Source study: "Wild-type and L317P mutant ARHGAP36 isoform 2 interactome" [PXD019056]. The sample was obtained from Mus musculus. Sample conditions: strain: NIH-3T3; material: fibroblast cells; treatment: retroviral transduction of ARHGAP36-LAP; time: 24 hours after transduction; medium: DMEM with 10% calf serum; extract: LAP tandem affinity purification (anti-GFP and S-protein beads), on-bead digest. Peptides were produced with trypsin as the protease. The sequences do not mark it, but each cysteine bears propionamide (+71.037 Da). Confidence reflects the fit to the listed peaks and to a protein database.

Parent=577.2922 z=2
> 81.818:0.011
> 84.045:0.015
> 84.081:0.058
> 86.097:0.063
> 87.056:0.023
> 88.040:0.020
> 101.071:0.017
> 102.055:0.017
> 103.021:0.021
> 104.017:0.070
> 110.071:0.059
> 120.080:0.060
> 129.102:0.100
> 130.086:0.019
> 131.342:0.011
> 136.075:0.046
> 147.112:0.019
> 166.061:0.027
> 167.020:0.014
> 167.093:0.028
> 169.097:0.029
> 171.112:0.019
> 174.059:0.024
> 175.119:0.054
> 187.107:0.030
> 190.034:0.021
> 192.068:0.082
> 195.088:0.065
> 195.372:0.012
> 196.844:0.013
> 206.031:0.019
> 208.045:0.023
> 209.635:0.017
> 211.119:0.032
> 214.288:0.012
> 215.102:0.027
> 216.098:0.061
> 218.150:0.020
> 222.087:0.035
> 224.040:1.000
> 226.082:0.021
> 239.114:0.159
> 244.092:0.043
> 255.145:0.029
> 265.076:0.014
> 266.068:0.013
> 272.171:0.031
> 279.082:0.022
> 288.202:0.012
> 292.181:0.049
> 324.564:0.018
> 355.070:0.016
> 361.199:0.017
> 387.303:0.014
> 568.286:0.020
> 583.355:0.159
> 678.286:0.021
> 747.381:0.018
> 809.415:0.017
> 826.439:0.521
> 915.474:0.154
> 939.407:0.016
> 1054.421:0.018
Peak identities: y1 +R at 175.119 | y2 +L at 288.202 | y7 at 747.381 | y9 +PA at 915.474 | b2 +TH at 239.114 | a2 at 211.119 | parent-H2O^2 at 568.286 | imm. L/I at 86.097 | imm. H at 110.071
Peptide call: THPAPSMGSLR, probability 0.90
Mods: none; Monoisotopic mass: 1152.5710 Da; Share of listed intensity explained: 15%; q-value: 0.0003